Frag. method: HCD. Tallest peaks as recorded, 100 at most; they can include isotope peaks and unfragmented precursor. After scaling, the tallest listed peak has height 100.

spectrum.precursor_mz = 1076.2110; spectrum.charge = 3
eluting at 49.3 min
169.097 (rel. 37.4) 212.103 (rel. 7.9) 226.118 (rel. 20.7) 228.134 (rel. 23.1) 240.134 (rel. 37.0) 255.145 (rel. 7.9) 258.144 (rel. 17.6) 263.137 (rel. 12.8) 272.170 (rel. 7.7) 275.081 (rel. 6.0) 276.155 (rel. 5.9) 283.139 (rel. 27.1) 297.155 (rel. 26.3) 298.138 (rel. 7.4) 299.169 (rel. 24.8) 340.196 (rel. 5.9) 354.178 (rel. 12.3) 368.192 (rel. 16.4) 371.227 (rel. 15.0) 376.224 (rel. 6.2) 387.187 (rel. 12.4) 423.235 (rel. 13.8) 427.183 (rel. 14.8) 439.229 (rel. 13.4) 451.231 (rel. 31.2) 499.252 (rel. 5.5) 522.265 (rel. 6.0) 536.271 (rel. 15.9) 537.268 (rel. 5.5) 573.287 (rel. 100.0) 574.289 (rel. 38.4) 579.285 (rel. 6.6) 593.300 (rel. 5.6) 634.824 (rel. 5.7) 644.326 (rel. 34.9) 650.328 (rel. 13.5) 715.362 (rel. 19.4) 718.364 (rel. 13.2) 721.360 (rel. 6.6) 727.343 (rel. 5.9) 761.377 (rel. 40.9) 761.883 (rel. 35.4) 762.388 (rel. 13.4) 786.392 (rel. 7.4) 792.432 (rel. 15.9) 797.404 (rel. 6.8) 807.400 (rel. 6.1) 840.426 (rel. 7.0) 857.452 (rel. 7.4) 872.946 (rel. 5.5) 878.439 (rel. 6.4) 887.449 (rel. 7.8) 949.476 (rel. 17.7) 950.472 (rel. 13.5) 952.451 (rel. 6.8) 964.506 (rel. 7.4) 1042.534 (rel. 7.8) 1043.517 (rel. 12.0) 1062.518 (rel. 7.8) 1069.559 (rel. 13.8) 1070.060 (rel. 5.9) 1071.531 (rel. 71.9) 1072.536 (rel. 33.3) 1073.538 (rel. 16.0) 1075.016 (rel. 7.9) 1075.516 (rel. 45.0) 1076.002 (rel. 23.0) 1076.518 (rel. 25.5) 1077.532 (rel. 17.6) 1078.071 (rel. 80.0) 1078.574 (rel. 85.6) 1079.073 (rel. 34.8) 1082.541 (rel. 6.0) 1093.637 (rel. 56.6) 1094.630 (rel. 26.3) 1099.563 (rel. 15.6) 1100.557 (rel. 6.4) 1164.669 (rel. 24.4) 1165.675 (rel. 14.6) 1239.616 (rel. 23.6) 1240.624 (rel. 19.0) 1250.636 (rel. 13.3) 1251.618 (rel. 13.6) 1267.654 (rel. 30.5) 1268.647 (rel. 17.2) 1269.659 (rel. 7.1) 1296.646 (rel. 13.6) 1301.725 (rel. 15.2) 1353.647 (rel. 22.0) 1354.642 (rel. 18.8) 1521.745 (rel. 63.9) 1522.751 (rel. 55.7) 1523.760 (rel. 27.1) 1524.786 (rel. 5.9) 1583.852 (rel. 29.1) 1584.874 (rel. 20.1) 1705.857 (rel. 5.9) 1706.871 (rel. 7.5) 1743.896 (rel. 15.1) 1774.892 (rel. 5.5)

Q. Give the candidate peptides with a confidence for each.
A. IGSLIC[Carbamidomethyl]NVGAGGPAPAAGAAPAGGPAPSTAAAPAEEK, 0.99

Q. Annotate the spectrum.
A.
- 169.097: internal PA
- 212.103: internal GGP
- 226.118: internal GPA
- 228.134: internal VGA
- 240.134: b3-H2O
- 258.144: b3
- 275.081: internal C[Carbamidomethyl]N
- 276.155: y2
- 283.139: internal AGGP
- 297.155: internal PAAG
- 298.138: internal PAE
- 368.192: internal PAAGA
- 371.227: b4
- 387.187: y3-H2O
- 427.183: internal PAEE
- 439.229: internal PAAGAA
- 451.231: internal PAGGPA
- 499.252: internal PSTAAA
- 536.271: y11^2+
- 573.287: y5
- 574.289: y5 isotope
- 644.326: y6
- 715.362: y7
- 761.377: y17^2+
- 761.883: y17^2+ isotope
- 762.388: y17^2+ 2nd isotope
- 786.392: y8
- 840.426: b8-NH3
- 857.452: b8
- 887.449: y9
- 1042.534: b11
- 1071.531: y11
- 1072.536: y11 isotope
- 1073.538: y11 2nd isotope
- 1082.541: b12-NH3
- 1099.563: b12
- 1100.557: b12 isotope
- 1239.616: y13
- 1240.624: y13 isotope
- 1250.636: b14-NH3
- 1267.654: b14
- 1268.647: b14 isotope
- 1269.659: b14 2nd isotope
- 1296.646: y14
- 1353.647: y15
- 1354.642: y15 isotope
- 1521.745: y17
- 1522.751: y17 isotope
- 1523.760: y17 2nd isotope
- 1705.857: b20
- 1706.871: b20 isotope
- 1774.892: y21-NH3

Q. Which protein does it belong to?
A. Large ribosomal subunit protein P1 (RPLP1, P05386), residues 56 to 92.